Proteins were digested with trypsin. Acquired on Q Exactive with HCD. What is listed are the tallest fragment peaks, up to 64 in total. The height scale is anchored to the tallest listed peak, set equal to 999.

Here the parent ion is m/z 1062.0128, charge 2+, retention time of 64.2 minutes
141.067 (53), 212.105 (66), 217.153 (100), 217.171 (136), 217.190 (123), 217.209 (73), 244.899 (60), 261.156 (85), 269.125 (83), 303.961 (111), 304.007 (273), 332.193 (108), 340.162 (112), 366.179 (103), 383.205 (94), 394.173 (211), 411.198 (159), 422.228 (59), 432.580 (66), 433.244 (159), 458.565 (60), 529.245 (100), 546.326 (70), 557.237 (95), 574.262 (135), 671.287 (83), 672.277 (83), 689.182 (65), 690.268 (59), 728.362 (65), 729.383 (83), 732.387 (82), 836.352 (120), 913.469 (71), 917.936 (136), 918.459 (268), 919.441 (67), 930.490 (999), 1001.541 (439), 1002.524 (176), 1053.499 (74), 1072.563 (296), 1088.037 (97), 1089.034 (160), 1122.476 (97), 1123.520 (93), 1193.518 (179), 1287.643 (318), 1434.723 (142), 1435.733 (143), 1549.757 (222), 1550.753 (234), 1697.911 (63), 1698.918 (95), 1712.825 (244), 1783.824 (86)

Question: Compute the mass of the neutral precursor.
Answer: Neutral mass = 2 × (m/z − 1.00728) = 2122.011 Da.

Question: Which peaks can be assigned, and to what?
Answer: 261.156 is y2 +NK; 332.193 is y3 +A; 433.244 is y4 +T; 546.326 is y5 +L; 732.387 is y7 +GE; 930.490 is y9 +PT; 1072.563 is y11 +AA; 1287.643 is y13 +SQ; 1434.723 is y14 +F; 1549.757 is y15 +D; 1712.825 is y16 +Y; 269.125 is b3 +GPN; 340.162 is b4 +A; 411.198 is b5 +A; 574.262 is b6 +Y; 836.352 is b8 +DF; 1122.476 is b11 +SQA; 1193.518 is b12 +A; 913.469 is y9-NH3; 919.441 is y18-NH3²⁺; 394.173 is b5-NH3; 557.237 is b6-NH3; 671.287 is b7-H2O; 383.205 is a5; 1053.499 is prec-NH3²⁺; 212.105 is int. PN; 1435.733 is y14+i; 1550.753 is y15+i

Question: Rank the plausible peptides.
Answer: GPNAAYDFSQAAPTGELTANK (probable)

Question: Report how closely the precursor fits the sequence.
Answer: The error is +6.7 ppm relative to the theoretical m/z of 1062.0056.